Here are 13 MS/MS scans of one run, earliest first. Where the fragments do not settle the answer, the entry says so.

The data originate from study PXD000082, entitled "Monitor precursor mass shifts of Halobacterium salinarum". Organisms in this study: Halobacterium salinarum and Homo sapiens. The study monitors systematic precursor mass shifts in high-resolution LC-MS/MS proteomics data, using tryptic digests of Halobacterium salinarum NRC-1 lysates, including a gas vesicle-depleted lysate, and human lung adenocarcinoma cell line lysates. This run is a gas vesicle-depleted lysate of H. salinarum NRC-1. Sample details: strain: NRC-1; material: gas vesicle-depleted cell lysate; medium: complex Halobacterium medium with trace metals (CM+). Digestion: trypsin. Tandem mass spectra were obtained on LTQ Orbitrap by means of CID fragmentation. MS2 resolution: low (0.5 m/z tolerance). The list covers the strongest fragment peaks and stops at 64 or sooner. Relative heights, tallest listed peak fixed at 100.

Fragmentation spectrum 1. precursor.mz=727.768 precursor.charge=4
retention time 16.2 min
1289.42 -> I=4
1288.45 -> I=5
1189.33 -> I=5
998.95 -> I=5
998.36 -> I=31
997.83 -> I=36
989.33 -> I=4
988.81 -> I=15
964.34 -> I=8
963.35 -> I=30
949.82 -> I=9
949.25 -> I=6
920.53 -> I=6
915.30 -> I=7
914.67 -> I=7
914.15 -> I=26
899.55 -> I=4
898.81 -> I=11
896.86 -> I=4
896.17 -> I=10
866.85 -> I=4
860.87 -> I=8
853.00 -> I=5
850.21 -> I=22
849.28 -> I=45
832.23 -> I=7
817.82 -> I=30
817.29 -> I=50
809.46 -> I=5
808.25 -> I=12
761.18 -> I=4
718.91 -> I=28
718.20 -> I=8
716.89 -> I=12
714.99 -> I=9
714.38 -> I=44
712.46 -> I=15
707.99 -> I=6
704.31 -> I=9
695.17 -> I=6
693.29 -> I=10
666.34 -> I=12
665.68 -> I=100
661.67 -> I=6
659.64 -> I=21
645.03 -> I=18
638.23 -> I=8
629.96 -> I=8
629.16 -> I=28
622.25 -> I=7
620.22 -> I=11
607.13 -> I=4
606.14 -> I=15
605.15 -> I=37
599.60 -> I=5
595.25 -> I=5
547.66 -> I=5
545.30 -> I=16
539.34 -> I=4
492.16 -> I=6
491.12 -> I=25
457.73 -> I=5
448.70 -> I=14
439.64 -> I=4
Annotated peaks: 695.17: y6 | 704.31: y12^2 | 817.29: y14^2 +PE | 545.30: y14^3 | 898.81: y15^2 +Y | 949.25: y16^2 +T | 997.83: y17^2 +P | 665.68: y17^3 | 914.15: b9 | 457.73: b9^2 | 988.81: y17-H2O^2
Call: MDDHGLSGTPTYPEDHDDDDDDGDHH
Confidence in the match: 90%
Alternative assignments: n/a

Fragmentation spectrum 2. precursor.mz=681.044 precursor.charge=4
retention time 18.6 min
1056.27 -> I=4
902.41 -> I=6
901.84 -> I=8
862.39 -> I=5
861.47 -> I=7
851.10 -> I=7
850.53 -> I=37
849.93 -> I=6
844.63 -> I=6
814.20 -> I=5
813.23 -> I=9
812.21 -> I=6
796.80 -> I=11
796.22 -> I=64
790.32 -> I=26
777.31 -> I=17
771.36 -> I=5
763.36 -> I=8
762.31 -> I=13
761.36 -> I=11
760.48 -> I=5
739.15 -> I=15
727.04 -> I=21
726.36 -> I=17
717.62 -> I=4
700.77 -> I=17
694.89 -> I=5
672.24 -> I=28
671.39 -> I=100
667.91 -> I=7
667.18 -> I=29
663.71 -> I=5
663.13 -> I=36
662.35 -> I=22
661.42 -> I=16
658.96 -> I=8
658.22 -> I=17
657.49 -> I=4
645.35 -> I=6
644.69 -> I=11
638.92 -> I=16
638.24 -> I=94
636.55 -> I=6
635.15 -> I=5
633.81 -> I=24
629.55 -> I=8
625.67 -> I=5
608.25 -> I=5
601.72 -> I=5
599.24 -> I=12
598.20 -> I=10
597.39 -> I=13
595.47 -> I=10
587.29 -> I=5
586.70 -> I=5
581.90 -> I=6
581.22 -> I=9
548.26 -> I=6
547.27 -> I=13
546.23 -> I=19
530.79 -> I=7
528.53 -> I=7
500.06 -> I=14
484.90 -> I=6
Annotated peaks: 546.23: y5 | 790.32: y7 +DE | 727.04: y13^2 | 663.13: y18^3 | 700.77: y19^3 +L | 777.31: y21^3 +ND | 796.22: y22^3 +G | 850.53: y23^3 +Y | 901.84: b17^2 | 658.22: y12^2 or y6-NH3 | 739.15: y20^3 or b21-H2O^3
Call: GDYGNDLGHNLIHGSDHEDEGANER
Confidence in the match: 95%
Alternative assignments: n/a

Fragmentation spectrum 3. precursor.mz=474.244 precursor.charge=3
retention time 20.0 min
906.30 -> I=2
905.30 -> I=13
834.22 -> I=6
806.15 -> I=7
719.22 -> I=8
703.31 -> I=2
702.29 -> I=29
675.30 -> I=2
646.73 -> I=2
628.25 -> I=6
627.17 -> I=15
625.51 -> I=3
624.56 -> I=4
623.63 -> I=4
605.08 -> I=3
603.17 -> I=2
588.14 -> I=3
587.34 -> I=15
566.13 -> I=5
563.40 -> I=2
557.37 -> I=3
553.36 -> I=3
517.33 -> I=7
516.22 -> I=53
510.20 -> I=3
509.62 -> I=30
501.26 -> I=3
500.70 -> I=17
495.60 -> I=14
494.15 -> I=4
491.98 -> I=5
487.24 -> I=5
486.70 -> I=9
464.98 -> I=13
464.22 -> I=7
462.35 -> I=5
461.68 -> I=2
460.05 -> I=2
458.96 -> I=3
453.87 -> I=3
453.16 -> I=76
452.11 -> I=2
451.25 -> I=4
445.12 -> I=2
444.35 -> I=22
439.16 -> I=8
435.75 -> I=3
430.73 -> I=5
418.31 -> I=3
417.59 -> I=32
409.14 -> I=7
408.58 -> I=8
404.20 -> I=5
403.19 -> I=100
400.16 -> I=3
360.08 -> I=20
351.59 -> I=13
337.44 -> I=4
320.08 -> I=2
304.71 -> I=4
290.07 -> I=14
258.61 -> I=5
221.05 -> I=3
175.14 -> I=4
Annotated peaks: 175.14: y1 +R | 417.59: y6^2 | 509.62: y8^2 +LA | 516.22: b4 | 587.34: b5 +A | 403.19: b3 or b7^2 | 453.16: y7^2 or b8^2
Call: [Acetyl]-M[Oxidation]VNLAAM[Oxidation]VWRR
Confidence in the match: 70%
Alternative assignments: another sequence or form 30%

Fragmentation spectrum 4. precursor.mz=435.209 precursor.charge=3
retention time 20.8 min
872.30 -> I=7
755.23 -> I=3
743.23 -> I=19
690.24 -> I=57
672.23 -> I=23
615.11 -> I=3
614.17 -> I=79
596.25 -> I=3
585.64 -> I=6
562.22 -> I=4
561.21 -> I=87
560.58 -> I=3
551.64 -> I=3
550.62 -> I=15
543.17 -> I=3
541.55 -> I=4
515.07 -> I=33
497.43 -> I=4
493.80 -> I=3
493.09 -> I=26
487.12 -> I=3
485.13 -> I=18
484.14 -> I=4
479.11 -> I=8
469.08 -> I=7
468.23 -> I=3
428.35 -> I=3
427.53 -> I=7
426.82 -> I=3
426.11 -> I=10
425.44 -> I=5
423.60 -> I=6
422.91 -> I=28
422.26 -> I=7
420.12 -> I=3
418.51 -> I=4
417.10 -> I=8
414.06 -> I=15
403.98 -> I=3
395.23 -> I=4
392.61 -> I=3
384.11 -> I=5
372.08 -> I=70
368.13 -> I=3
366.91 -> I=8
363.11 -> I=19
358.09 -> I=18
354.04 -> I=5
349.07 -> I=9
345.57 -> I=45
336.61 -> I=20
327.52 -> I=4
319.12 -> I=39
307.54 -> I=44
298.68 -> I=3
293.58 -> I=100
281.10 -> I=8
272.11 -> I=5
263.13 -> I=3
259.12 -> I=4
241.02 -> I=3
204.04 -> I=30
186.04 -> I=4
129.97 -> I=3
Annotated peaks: 204.04: y2 +GK | 319.12: y3 +D | 561.21: y5 +EL | 281.10: y5^2 | 690.24: y6 +E | 345.57: y6^2 | 395.23: y7^2 +V | 515.07: b4 | 614.17: b5 +V | 307.54: b5^2 | 743.23: b6 +E | 372.08: b6^2 | 872.30: b7 +E | 493.09: b8^2 +L | 550.62: b9^2 +D | 129.97: y1-NH3 | 186.04: y2-H2O | 414.06: y4-H2O | 543.17: y5-H2O | 672.23: y6-H2O | 336.61: y6-H2O^2 | 363.11: b6-H2O^2 | 562.22: y5 iso1 | 615.11: b5 iso1
Call: THEFVEELDGK
Confidence in the match: 90%
Alternative assignments: n/a

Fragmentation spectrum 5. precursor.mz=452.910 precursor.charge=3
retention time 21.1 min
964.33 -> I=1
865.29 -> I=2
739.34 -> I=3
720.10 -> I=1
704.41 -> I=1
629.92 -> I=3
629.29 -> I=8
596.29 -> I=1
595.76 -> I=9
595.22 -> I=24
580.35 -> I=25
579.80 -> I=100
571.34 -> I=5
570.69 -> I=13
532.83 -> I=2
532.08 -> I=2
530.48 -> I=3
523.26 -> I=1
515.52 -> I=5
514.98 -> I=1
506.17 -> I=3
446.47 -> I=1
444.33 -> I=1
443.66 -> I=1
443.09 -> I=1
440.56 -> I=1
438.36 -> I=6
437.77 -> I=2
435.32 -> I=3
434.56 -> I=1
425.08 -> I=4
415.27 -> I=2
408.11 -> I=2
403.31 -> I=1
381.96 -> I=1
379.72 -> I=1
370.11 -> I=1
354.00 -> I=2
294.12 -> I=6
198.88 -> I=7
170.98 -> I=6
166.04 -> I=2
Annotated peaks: 294.12: y2 +FK | 515.52: y9^2 | 579.80: y10^2 +E | 629.29: y11^2 +V | 570.69: y10-H2O^2
Call: VVEEAAHVVEFK
Confidence in the match: 90%
Alternative assignments: n/a

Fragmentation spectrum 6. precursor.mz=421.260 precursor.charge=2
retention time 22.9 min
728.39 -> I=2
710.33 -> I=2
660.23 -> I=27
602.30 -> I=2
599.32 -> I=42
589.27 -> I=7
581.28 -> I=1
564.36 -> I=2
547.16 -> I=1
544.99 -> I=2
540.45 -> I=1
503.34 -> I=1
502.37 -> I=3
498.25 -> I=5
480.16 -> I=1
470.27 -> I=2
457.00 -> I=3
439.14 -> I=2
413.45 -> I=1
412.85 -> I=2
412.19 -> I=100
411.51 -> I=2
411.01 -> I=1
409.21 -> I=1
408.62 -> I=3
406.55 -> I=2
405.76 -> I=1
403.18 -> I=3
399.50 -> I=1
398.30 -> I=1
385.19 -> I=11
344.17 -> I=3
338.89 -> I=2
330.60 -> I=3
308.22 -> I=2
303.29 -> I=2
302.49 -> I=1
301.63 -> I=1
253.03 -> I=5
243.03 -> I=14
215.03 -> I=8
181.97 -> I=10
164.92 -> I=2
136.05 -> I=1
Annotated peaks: 385.19: y3 +PLR | 498.25: y4 +L | 599.32: y5 +T | 243.03: b2 +LE | 344.17: b3 +T | 215.03: a2 | 412.19: parent-H2O^2
Call: LETLPLR
Confidence in the match: 70%
Alternative assignments: another sequence or form 30%

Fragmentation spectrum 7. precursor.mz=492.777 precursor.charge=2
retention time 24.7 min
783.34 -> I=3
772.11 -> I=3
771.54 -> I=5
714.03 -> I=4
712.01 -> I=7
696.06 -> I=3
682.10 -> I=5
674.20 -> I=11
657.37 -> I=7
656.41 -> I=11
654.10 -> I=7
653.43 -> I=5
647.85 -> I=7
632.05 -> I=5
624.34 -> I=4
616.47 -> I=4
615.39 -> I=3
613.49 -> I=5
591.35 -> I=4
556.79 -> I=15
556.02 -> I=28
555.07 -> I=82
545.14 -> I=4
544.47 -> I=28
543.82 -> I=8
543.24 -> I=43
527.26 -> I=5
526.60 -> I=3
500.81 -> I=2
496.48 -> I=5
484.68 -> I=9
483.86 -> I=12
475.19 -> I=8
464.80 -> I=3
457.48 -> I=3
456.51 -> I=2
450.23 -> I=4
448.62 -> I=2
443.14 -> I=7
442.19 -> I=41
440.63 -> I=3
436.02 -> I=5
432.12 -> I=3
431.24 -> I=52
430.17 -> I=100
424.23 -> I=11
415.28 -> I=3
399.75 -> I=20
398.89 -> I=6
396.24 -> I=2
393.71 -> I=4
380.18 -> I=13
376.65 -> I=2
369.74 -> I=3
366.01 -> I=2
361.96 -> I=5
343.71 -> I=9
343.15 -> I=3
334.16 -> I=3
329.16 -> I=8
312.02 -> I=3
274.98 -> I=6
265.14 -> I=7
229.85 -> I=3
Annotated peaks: 430.17: y4 | 543.24: y5 +L | 656.41: y6 +L | 329.16: b4 | 442.19: b5 +L | 424.23: b5-H2O | 483.86: parent-H2O^2 | 443.14: b5 iso1
Call: GGVDLLPTGR
Confidence in the match: 80%
Alternative assignments: another sequence or form 20%

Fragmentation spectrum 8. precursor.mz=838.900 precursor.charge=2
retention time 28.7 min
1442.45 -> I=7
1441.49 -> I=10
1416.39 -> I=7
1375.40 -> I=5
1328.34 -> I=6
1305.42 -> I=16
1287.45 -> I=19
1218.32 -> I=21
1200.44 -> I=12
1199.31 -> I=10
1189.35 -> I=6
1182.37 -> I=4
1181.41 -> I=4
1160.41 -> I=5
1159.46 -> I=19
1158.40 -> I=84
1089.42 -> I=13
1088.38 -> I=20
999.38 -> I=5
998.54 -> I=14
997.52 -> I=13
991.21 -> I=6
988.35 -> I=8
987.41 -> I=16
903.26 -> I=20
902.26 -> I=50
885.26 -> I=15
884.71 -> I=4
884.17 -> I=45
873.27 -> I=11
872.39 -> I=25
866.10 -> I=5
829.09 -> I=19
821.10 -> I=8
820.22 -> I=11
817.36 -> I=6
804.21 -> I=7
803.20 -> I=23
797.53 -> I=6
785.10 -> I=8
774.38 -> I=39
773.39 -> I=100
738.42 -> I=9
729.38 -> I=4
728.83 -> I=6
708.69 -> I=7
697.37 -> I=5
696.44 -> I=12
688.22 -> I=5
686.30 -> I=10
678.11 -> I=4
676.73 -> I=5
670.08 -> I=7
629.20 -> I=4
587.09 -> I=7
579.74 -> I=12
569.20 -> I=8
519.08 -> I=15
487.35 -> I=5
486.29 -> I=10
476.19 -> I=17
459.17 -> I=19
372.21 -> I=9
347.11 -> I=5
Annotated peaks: 459.17: y4 | 629.20: y6 +GL | 686.30: y7 +G | 817.36: y8 +M | 1158.40: y11 +PED | 579.74: y11^2 | 1416.39: y13 +EE | 708.69: y13^2 | 519.08: b4 | 991.21: b8 | 1218.32: b11 +GGL | 1305.42: b12 +S | 1200.44: b11-H2O | 372.21: y3 or b3-H2O | 1287.45: y12 or b12-H2O | 1159.46: y11 iso1
Call: FLEEPEDMGGLSPQK
Confidence in the match: 75%
Alternative assignments: another sequence or form 25%

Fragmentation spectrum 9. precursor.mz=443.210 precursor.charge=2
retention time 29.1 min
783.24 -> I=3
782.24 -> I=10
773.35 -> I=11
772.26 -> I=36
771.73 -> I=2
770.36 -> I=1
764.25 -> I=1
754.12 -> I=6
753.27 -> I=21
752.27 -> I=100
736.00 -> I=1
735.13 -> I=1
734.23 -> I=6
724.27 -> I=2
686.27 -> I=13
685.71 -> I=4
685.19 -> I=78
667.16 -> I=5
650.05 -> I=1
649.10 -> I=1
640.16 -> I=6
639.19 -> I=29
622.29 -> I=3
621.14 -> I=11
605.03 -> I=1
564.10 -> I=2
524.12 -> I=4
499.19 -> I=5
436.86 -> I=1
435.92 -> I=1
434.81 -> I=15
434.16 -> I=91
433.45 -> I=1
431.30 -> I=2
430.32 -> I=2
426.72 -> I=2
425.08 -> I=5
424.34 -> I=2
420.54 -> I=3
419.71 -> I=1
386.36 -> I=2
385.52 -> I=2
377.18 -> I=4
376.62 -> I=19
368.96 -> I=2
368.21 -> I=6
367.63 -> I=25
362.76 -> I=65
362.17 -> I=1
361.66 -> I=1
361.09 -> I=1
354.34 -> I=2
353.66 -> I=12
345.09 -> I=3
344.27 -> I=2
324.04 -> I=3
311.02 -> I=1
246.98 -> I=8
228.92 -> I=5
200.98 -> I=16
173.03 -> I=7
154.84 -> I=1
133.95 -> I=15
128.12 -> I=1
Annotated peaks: 133.95: y1 +D | 246.98: y2 +L | 499.19: y4 +HD | 685.19: y5 +W | 772.26: y6 +S | 200.98: b2 +LS | 524.12: b4 +WH | 639.19: b5 +D | 752.27: b6 +L | 376.62: b6^2 | 667.16: y5-H2O | 621.14: b5-H2O | 734.23: b6-H2O | 367.63: b6-H2O^2 | 173.03: a2 | 724.27: a6 | 434.16: parent-H2O^2 | 622.29: b5-H2O iso1 | 640.16: b5 iso1 | 735.13: b6-H2O iso1 | 753.27: b6 iso1 | 773.35: y6 iso1
Call: LSWHDLD
Confidence in the match: 95%
Alternative assignments: n/a

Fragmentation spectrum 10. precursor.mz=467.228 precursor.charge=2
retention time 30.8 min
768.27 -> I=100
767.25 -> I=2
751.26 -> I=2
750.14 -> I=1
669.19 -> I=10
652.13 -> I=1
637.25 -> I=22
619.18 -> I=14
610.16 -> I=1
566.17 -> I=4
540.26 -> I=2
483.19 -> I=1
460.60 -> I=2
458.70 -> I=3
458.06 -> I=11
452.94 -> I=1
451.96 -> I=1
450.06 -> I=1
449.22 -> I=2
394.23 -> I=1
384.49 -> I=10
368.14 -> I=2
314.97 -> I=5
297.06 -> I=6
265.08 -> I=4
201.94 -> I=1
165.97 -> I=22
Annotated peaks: nothing assigned
Call: no reliable match

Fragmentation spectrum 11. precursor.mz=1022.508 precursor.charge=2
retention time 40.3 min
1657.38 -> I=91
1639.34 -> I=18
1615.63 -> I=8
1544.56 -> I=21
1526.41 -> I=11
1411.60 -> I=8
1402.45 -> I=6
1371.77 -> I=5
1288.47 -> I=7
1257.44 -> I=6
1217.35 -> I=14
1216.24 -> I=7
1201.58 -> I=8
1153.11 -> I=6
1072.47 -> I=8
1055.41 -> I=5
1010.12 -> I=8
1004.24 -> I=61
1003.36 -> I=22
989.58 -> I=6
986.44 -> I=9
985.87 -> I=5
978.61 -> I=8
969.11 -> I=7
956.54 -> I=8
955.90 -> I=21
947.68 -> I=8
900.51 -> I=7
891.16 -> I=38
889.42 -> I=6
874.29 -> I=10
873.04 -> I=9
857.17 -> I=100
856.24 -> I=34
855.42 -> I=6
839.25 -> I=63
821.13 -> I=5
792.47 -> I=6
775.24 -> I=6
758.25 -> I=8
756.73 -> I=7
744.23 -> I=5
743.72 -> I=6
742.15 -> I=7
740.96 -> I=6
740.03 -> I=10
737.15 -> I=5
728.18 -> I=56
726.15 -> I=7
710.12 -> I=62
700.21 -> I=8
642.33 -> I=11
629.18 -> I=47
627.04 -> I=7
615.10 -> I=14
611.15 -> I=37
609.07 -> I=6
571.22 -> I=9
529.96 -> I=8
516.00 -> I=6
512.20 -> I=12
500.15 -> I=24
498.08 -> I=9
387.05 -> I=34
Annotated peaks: 387.05: y3 +PDR | 500.15: y4 +I | 571.22: y5 +A | 642.33: y6 +A | 856.24: y8 +LT | 1072.47: y10 +TD | 1201.58: y11 +E | 1371.77: y13 +GL | 1402.45: b13 | 1544.56: b15 +AA | 1657.38: b16 +I | 726.15: y7-NH3 | 839.25: y8-NH3 | 1526.41: b15-H2O | 516.00: a5
Call: ETLEAEGLETDLTAAIPDR
Confidence in the match: 90%
Alternative assignments: n/a

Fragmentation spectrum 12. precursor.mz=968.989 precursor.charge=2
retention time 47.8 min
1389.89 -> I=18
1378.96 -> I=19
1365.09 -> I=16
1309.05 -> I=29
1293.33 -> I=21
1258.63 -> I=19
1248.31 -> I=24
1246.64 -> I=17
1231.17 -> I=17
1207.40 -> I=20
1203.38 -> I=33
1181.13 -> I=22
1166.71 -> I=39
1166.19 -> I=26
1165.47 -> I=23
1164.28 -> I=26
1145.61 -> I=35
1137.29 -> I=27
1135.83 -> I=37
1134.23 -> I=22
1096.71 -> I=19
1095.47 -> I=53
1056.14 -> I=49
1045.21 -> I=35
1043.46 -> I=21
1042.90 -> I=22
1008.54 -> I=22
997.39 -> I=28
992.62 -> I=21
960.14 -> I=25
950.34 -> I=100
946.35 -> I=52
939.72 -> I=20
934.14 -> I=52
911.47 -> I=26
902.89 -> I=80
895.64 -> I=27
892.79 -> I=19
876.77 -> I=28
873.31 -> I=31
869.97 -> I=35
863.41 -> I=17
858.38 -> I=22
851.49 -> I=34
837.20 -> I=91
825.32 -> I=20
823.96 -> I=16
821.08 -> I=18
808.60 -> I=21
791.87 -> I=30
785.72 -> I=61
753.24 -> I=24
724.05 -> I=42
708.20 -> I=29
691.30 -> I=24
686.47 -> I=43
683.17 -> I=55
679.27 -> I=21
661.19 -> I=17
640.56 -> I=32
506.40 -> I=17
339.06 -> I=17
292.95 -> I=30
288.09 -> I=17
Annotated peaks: nothing assigned
Call: no reliable match

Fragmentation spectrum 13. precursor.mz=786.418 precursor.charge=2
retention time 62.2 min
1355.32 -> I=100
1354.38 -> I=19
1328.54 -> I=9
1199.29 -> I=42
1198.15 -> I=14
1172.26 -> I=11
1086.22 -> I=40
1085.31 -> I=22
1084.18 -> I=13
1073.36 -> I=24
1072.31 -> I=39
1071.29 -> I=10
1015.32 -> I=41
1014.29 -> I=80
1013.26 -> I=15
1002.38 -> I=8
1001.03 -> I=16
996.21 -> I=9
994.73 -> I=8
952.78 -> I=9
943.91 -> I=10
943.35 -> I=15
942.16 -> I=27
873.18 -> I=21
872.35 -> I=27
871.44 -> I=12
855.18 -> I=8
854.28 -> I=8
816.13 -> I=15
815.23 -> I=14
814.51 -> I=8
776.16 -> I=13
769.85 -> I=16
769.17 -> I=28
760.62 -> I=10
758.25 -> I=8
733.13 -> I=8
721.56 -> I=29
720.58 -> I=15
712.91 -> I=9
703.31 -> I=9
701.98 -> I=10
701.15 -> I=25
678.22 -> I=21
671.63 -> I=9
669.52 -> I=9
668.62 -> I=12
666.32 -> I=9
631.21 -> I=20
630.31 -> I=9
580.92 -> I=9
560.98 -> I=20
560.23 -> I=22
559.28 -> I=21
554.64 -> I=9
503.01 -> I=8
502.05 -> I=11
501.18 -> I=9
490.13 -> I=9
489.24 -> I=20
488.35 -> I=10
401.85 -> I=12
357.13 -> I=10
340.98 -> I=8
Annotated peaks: 488.35: y5 | 559.28: y6 +A | 630.31: y7 +A | 701.15: y8 +A | 814.51: y9 +L | 1071.29: y12 +ADA | 401.85: b4 | 501.18: b5 +V | 758.25: b8 +ADA | 942.16: b10 +LA | 1013.26: b11 +A | 1084.18: b12 +A | 854.28: b9-NH3 | 996.21: b11-NH3 | 701.98: y8 iso1 | 943.35: b10 iso1
Call: DNTAVADALAAALGVSL
Confidence in the match: 90%
Alternative assignments: n/a